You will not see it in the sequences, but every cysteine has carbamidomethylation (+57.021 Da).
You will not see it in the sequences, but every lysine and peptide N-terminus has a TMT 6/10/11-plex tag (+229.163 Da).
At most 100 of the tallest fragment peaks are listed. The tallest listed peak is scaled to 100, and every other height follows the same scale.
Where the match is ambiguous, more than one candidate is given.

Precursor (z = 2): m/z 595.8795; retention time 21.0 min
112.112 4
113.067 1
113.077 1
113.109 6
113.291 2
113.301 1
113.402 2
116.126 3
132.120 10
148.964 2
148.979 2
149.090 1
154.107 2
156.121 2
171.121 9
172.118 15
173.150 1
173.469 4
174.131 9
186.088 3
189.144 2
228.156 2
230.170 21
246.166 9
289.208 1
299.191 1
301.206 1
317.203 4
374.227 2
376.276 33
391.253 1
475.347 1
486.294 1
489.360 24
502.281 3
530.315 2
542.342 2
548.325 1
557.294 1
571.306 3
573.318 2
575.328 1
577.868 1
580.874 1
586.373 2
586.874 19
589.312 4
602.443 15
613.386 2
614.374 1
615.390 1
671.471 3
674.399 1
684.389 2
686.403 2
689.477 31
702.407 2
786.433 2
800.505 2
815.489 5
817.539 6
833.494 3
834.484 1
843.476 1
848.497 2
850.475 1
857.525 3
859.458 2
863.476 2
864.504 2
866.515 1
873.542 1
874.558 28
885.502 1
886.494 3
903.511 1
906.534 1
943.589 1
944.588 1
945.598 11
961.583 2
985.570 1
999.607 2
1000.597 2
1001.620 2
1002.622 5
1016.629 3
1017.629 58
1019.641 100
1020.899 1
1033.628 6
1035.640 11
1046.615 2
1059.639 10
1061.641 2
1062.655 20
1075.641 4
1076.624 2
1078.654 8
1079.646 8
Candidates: {"SGQSLLK": 0.98}
Modifications: only the fixed ones | Molecular formula: C47[13C]8H97N11[15N]2O15 | Cleavages seen: 6 of 6 | Neutral mass: 1189.744 Da
Ions assigned: 230.170 is whole tag, 289.208 is a1, 317.203 is b1, 374.227 is b2, 376.276 is y1, 489.360 is y2, 502.281 is b3, 571.306 is b4-H2O, 586.874 is parent-H2O++, 589.312 is b4, 602.443 is y3, 671.471 is y4-H2O, 684.389 is b5-H2O, 689.477 is y4, 702.407 is b5, 800.505 is y5-NH3, 815.489 is b6, 817.539 is y5, 857.525 is y6-NH3, 874.558 is y6

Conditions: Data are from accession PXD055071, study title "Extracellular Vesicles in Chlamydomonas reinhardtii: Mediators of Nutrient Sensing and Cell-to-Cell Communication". Derived from Chlamydomonas reinhardtii. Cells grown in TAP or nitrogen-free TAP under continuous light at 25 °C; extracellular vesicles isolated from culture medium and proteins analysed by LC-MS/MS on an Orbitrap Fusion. Conditions of this sample: material: extracellular vesicles from culture medium. Cleaved with trypsin. Fragmentation was carried out by HCD, with Orbitrap Fusion as the instrument.